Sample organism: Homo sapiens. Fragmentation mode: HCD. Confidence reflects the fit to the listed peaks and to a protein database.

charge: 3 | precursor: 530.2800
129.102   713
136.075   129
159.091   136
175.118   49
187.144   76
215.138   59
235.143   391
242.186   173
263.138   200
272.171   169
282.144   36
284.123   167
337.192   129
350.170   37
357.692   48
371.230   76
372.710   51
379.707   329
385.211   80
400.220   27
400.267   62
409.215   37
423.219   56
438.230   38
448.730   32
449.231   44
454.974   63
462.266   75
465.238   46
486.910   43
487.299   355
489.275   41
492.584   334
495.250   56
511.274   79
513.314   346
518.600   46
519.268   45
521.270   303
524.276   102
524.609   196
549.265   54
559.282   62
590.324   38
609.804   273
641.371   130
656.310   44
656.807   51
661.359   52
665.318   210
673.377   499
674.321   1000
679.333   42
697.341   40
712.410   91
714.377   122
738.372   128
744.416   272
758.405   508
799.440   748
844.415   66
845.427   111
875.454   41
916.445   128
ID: LKETQNMAWSKPR [99%]
Modifications: none
Elemental formula: C69H113N21O20S
Calculated mass: 1587.8191 Da
Explained intensity: 50%
Bond coverage: 12 of 12
Protein: Mitochondrial import inner membrane translocase subunit Tim23 (TIMM23, O14925)
Marked peaks:
imm W: 159.091
y1: 175.118
y4-H2O^2: 235.143
b2: 242.186
y2: 272.171
y5^2: 337.192
b6^2: 357.692
b3: 371.230
y6^2: 372.710
y3: 400.267
y7^2: 438.230
y4: 487.299
y12^3: 492.584
y8^2: 495.250
parent-H2O^3: 524.276
parent-NH3^3: 524.609
y9^2: 559.282
y10^2: 609.804
y11-H2O^2: 665.318
y5: 673.377
y11^2: 674.321
b6-NH3: 697.341
b6: 714.377
y12^2: 738.372
y6: 744.416
y7: 875.454
b8: 916.445